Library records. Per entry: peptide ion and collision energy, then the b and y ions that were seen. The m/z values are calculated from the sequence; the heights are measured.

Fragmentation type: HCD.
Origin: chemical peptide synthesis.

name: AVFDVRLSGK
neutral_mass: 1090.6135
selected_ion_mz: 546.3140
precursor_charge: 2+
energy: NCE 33
mz: [147.113, 171.113, 204.134, 291.166, 318.181, 330.214, 387.727, 404.250, 433.208, 461.261, 510.795, 560.352, 659.420, 688.378, 774.447, 888.494, 921.515, 945.515, 1020.584]
abundance: [9, 28, 6, 5, 2, 15, 2, 3, 3, 49, 15, 8, 56, 3, 43, 3, 100, 3, 1]
label: ["y1", "b2", "y2", "y3", "b3", "y6(2+)", "y7(2+)", "y4", "b4", "y8(2+)", "y9(2+)", "y5", "y6", "b6", "y7", "b8", "y8", "b9", "y9"]

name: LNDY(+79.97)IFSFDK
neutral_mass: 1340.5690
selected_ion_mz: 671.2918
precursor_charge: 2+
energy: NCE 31
mz: [147.113, 228.134, 262.140, 343.161, 409.208, 496.240, 557.728, 586.191, 614.750, 643.309, 699.275, 756.393, 999.422, 1114.449, 1228.492]
abundance: [20, 42, 40, 21, 38, 94, 7, 34, 16, 96, 5, 48, 40, 100, 41]
label: ["y1", "b2", "y2", "b3", "y3", "y4", "y8(2+)", "b4", "y9(2+)", "y5", "b5", "y6", "y7", "y8", "y9"]

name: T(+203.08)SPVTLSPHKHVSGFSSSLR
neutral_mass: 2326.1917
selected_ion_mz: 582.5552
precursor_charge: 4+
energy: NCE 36
mz: [175.119, 462.267, 538.778, 580.644, 646.018, 671.355, 719.881, 753.389, 763.397, 819.939, 840.421, 870.463, 919.997, 939.489, 968.524, 1076.548, 1204.643, 1438.755]
abundance: [12, 4, 14, 11, 43, 25, 46, 15, 37, 16, 49, 100, 32, 23, 36, 37, 7, 6]
label: ["y1", "y4", "y10(2+)", "y16(3+)", "y18(3+)", "y12(2+)", "y13(2+)", "y7", "y14(2+)", "y15(2+)", "y8", "y16(2+)", "y17(2+)", "y9", "y18(2+)", "y10", "y11", "y13"]

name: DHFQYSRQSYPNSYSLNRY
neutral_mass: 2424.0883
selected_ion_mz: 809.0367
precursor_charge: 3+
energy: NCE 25
mz: [253.093, 400.162, 528.220, 531.741, 557.270, 575.257, 638.801, 652.341, 656.789, 691.283, 762.337, 805.853, 815.405, 824.397, 867.913, 902.437, 949.445, 1013.474, 1016.480, 1087.009, 1113.532, 1312.571]
abundance: [100, 30, 13, 4, 65, 30, 13, 13, 52, 9, 13, 13, 13, 9, 26, 13, 39, 61, 9, 96, 57, 13]
label: ["b2", "b3", "b4", "b8(2+)", "y9(2+)", "b9(2+)", "y10(2+)", "y5", "b10(2+)", "b5", "b12(2+)", "b13(2+)", "y6", "y13(2+)", "y14(2+)", "y7", "y15(2+)", "y16(2+)", "y8", "y17(2+)", "y9", "b10"]

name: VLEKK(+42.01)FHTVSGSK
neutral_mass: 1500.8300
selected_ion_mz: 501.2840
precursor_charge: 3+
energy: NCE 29
mz: [147.113, 213.160, 234.145, 291.166, 358.190, 378.198, 431.725, 462.769, 477.267, 513.293, 516.777, 578.314, 580.825, 634.854, 645.346, 678.370, 701.888, 715.373, 862.442, 1032.547]
abundance: [22, 23, 2, 4, 2, 11, 2, 6, 10, 6, 16, 20, 32, 2, 100, 7, 51, 11, 11, 7]
label: ["y1", "b2", "y2", "y3", "y7(2+)", "y4", "y8(2+)", "b7(2+)", "y5", "b8(2+)", "y9(2+)", "y6", "y10(2+)", "b11(2+)", "y11(2+)", "b12(2+)", "y12(2+)", "y7", "y8", "y9"]

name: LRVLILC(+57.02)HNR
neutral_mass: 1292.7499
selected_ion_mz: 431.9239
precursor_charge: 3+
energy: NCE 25
mz: [175.119, 213.614, 241.676, 270.192, 289.162, 293.629, 298.218, 350.171, 354.760, 369.261, 406.713, 426.221, 482.345, 503.305, 560.326, 586.251, 590.840, 595.429, 699.336, 708.513, 812.420, 868.544]
abundance: [14, 14, 6, 2, 19, 26, 5, 23, 5, 6, 2, 76, 59, 3, 3, 86, 3, 100, 38, 43, 2, 12]
label: ["y1", "y3(2+)", "b4(2+)", "b2", "y2", "y4(2+)", "b5(2+)", "y5(2+)", "b6(2+)", "b3", "y6(2+)", "y3", "b4", "b8(2+)", "b9(2+)", "y4", "y9(2+)", "b5", "y5", "b6", "y6", "b7"]

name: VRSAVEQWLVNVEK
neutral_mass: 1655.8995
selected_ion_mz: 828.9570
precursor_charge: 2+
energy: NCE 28
mz: [147.113, 256.177, 276.155, 343.209, 375.224, 414.246, 478.751, 489.267, 513.314, 535.293, 584.827, 588.335, 641.849, 642.357, 691.383, 701.419, 755.904, 770.416, 779.423, 887.499, 956.495, 1015.557, 1069.579, 1144.600, 1168.647, 1282.690, 1381.759, 1401.737, 1510.801]
abundance: [51, 12, 63, 5, 40, 5, 30, 84, 14, 44, 35, 44, 42, 47, 56, 16, 12, 35, 7, 14, 49, 12, 72, 9, 100, 49, 53, 7, 51]
label: ["y1", "b2", "y2", "b3", "y3", "b4", "b8(2+)", "y4", "b5", "b9(2+)", "b10(2+)", "y5", "b11(2+)", "b6", "b12(2+)", "y6", "b13(2+)", "b7", "y13(2+)", "y7", "b8", "y8", "b9", "y9", "b10", "b11", "b12", "y12", "b13"]

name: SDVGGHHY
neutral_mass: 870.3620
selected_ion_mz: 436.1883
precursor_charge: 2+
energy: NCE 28
mz: [182.081, 203.066, 285.625, 302.135, 319.140, 335.159, 359.156, 392.672, 456.199, 513.220, 553.237, 570.242, 669.310, 690.295, 784.337]
abundance: [17, 39, 5, 5, 32, 32, 2, 7, 6, 11, 3, 100, 39, 3, 6]
label: ["y1", "b2", "y5(2+)", "b3", "y2", "y6(2+)", "b4", "y7(2+)", "y3", "y4", "b6", "y5", "y6", "b7", "y7"]

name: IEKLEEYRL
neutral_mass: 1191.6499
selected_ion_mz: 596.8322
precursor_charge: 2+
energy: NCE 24
mz: [243.134, 288.203, 371.229, 451.266, 475.769, 484.313, 531.285, 540.290, 580.309, 613.356, 709.352, 742.398, 822.436, 950.531, 1079.573]
abundance: [18, 3, 14, 15, 100, 18, 22, 40, 14, 6, 50, 4, 63, 35, 9]
label: ["b2", "y2", "b3", "y3", "y7(2+)", "b4", "b8(2+)", "y8(2+)", "y4", "b5", "y5", "b6", "y6", "y7", "y8"]

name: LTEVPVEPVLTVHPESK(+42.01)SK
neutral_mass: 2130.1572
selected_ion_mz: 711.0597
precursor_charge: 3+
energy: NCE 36
mz: [147.113, 215.139, 234.145, 344.182, 359.193, 404.250, 427.722, 443.250, 491.282, 527.780, 540.303, 584.322, 620.325, 633.856, 682.383, 717.378, 746.904, 844.965, 854.437, 953.505, 1054.553, 1167.637, 1266.705, 1363.758, 1492.801]
abundance: [2, 25, 6, 27, 2, 3, 3, 2, 16, 2, 3, 13, 9, 6, 45, 100, 8, 13, 38, 17, 36, 23, 6, 47, 3]
label: ["y1", "b2", "y2", "b3", "y6(2+)", "y3", "y7(2+)", "b4", "y4", "y9(2+)", "b5", "y10(2+)", "y5", "y11(2+)", "y12(2+)", "y6", "y13(2+)", "y15(2+)", "y7", "y8", "y9", "y10", "y11", "y12", "y13"]

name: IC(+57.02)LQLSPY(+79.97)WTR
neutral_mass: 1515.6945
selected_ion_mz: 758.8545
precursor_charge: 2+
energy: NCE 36
mz: [175.119, 274.122, 276.167, 387.206, 401.668, 462.246, 515.265, 705.276, 802.328, 889.360, 1002.444, 1130.503, 1243.587]
abundance: [16, 75, 7, 16, 9, 4, 10, 3, 68, 100, 58, 1, 31]
label: ["y1", "b2", "y2", "b3", "y5(2+)", "y3", "b4", "y4", "y5", "y6", "y7", "y8", "y9"]

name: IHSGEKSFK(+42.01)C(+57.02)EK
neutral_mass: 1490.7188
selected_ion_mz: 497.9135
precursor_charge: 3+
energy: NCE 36
mz: [147.113, 251.150, 276.155, 303.649, 338.182, 377.184, 395.204, 420.700, 436.186, 484.747, 524.246, 528.777, 549.268, 577.779, 606.292, 621.295, 652.341, 689.825, 753.360, 840.392, 968.487, 1097.530, 1154.551, 1241.583]
abundance: [29, 100, 13, 2, 8, 9, 2, 5, 67, 23, 6, 1, 5, 17, 70, 75, 2, 12, 46, 80, 13, 3, 4, 4]
label: ["y1", "b2", "y2", "y4(2+)", "b3", "y5(2+)", "b4", "y6(2+)", "y3", "y7(2+)", "b5", "b9(2+)", "y8(2+)", "y9(2+)", "y4", "y10(2+)", "b6", "y11(2+)", "y5", "y6", "y7", "y8", "y9", "y10"]